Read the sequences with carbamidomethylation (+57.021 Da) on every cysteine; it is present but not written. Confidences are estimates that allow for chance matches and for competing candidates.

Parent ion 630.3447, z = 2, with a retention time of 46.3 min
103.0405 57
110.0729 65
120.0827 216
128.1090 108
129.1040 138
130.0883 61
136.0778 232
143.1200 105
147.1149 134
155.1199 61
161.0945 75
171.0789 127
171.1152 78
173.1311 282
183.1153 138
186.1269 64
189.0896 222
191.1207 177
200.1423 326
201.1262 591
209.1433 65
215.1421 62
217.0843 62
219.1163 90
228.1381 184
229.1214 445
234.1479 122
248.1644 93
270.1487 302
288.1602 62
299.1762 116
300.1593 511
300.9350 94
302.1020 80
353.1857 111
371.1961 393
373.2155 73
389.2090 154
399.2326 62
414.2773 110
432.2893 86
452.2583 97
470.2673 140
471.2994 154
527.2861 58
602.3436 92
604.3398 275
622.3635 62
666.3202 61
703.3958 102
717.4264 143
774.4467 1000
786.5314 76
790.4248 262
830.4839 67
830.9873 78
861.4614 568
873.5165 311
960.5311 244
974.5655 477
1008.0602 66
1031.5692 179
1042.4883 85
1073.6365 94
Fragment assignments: 147.1149 y1, 414.2773 y4, 471.2994 y5, 602.3436 y6, 703.3958 y7, 790.4248 y8, 861.4614 y9, 960.5311 y10, 1031.5692 y11, 229.1214 b2, 300.1593 b3, 399.2326 b4, 470.2673 b5, 129.1040 y1-H2O, 130.0883 y1-NH3, 452.2583 b5-H2O, 201.1262 a2
Interpretation: N(+0.98)LAVASTMGPGLK
How sure: almost certain, 98%
PTMs: deamidation on N1 | Theoretical neutral mass: 1258.6591 Da | Share of listed intensity explained: 35% | Cleavages seen: 9 of 12 | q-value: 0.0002 | Protein: Large ribosomal subunit protein uL1 (rplA, A0A1D2KCY2) | Position in protein: 211-223 | Protein's organism: Brochothrix thermosphacta | Observed mass: 1258.675 Da | Order not fixed by the main ion series: N1-L2, P10-L12

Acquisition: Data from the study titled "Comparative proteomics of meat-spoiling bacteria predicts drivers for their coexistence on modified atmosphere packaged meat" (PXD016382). Enzyme: trypsin. Which instrument and fragmentation? Q Exactive HF-X and HCD.